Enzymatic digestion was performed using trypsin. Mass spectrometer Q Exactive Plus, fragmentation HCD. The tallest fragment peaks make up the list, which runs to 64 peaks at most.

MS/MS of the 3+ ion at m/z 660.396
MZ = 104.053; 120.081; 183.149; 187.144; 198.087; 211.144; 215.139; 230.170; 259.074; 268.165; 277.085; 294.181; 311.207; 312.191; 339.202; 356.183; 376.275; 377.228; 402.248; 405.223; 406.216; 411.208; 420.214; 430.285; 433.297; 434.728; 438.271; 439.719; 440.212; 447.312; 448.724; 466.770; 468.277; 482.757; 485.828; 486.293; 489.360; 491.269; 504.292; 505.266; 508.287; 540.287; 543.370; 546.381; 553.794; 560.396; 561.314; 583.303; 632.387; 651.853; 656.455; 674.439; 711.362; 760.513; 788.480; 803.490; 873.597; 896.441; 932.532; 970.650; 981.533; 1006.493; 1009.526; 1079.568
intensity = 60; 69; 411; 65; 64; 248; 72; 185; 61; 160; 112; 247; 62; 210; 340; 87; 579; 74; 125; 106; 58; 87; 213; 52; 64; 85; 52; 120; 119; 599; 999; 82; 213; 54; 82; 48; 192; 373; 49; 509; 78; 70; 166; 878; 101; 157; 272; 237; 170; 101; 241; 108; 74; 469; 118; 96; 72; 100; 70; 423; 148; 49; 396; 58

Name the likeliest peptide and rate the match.
[+229.1629]-THN[+0.9840]QQGLPITLGLK[+229.1629]
Estimated confidence: confident
Next best: nothing close

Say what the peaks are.
183.149 [int(LP-CO)], 187.144 [int(IT-CO)], 211.144 [int(LP)], 215.139 [int(IT)], 230.170 [intact tag], 268.165 [int(GLP)], 294.181 [int(PIT-H2O)], 312.191 [int(PIT)], 356.183 [b4++], 376.275 [y1], 411.208 [b5-H2O++], 420.214 [b5++], 439.719 [b6-H2O++], 440.212 [b6-NH3++], 448.724 [b6++], 468.277 [b2], 485.828 [y7++], 489.360 [y2], 505.266 [b7++], 546.381 [y3], 553.794 [b8++], 583.303 [b3], 651.853 [b10-H2O++], 711.362 [b4], 760.513 [y5], 873.597 [y6], 896.441 [b6], 970.650 [y7], 981.533 [a7], 1009.526 [b7]

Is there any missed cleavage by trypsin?
It has none.

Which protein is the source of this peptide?
Adenylosuccinate lyase (DQK91_02565, A0A6P1ZM09), residues 153 to 166.

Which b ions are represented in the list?
b2, b3, b4, b5, b6, b7 and b8.